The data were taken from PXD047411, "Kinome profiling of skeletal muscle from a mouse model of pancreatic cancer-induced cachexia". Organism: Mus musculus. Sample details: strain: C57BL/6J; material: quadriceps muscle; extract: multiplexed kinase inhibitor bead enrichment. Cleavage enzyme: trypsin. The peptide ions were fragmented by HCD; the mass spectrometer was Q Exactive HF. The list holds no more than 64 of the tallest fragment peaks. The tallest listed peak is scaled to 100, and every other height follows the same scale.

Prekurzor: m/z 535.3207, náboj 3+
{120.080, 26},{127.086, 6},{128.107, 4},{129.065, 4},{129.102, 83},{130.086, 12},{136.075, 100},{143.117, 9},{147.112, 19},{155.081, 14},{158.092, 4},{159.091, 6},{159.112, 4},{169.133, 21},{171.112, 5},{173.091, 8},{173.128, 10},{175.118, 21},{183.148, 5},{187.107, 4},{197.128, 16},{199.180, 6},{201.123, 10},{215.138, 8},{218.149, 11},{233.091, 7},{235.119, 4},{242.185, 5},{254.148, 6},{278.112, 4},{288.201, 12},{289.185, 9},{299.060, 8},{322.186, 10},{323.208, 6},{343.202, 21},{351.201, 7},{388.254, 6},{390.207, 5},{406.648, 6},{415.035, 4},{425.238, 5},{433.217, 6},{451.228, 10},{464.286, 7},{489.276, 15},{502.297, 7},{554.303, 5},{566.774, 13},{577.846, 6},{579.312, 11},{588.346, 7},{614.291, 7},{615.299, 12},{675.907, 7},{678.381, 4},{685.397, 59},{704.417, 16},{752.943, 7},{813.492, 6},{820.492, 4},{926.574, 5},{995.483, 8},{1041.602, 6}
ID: VPGPVLDLKPVVTNR
Chance of being right: 0.99
PTMs: none; Molecular formula: C73H126N20O20; Calculated mass: 1602.9457 Da; Precursor mass error: -3.4 ppm; Bonds covered: 13 of 14; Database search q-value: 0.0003; From protein: Titin (Ttn, A2ASS6); Residues: 16985-16999; Protein's organism: Mus musculus; Precursor neutral mass: 1602.940 Da; Termini: one end was not made by the enzyme; Residues whose order the peaks leave open: T13-N14
Labelled peaks: {"y1-NH3": 158.092, "a2": 169.133, "y1": 175.118, "b2": 197.128, "b3": 254.148, "a4": 323.208, "y6^2+": 343.202, "b4": 351.201, "y3": 390.207, "internal-PVLD": 425.238, "internal-PGPVL": 464.286, "y4": 489.276, "y14^3+": 502.297, "y10^2+": 577.846, "internal-PGPVLD": 579.312, "y5": 588.346, "y12^2+": 675.907, "b7": 678.381, "y6": 685.397, "y13^2+": 704.417, "y14^2+": 752.943, "y7": 813.492, "y8": 926.574, "y9": 1041.602}